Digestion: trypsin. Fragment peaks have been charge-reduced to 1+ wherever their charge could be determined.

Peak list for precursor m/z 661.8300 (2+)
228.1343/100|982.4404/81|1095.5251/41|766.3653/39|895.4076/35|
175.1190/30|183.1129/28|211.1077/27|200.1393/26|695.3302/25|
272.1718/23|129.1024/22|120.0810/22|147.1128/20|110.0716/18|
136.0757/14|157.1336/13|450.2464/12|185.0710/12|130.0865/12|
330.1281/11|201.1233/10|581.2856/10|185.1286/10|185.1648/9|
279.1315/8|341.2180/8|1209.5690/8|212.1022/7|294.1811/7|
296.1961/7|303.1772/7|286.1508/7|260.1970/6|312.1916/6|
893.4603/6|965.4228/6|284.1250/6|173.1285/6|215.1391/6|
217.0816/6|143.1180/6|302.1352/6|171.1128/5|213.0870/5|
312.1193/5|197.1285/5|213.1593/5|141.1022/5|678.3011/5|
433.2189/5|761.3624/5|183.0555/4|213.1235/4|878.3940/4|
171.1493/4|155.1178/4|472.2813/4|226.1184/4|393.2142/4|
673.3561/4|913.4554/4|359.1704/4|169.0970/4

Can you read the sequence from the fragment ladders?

The precursor sits at m/z 661.8300 with charge 2+, so the neutral mass is 1321.645 Da.

y-ion series, C-terminus onward, starting at 19.018 (water plus a proton):
y1 175.1190: +156.1012 = R
y2 303.1772: +128.0582 = Q
y3 450.2464: +147.0692 = F
y4 581.2856: +131.0392 = M
y5 695.3302: +114.0446 = N
y6 766.3653: +71.0351 = A
y7 895.4076: +129.0423 = E
y8 982.4404: +87.0328 = S
y9 1095.5251: +113.0847 = L/I
y10 1209.5690: +114.0439 = N
Taking the last y ion from MH+ leaves 113.08 = L/I

In the b series, reading runs from the N-terminus and begins at a proton (1.007):
b2 228.1343: +227.1270 = a gap that could be A + R, or L/I + N, or Q + V
b3 341.2180: +113.0837 = L/I

The assignment is LNLSEANMFQR, and calculation gives its mass as 1321.645 Da. These steps cannot tell L from I.

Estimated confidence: high, 99%
Peaks accounted for:
  120.0810 Imm-F
  173.1285 int LS-CO
  175.1190 y1
  183.1129 int LS-H2O
  200.1393 a2
  201.1233 int LS
  211.1077 b2-NH3
  217.0816 int SE
  228.1343 b2
  286.1508 y2-NH3
  303.1772 y2
  341.2180 b3
  433.2189 y3-NH3
  450.2464 y3
  581.2856 y4
  678.3011 y5-NH3
  695.3302 y5
  766.3653 y6
  895.4076 y7
  965.4228 y8-NH3
  982.4404 y8
  1095.5251 y9
  1209.5690 y10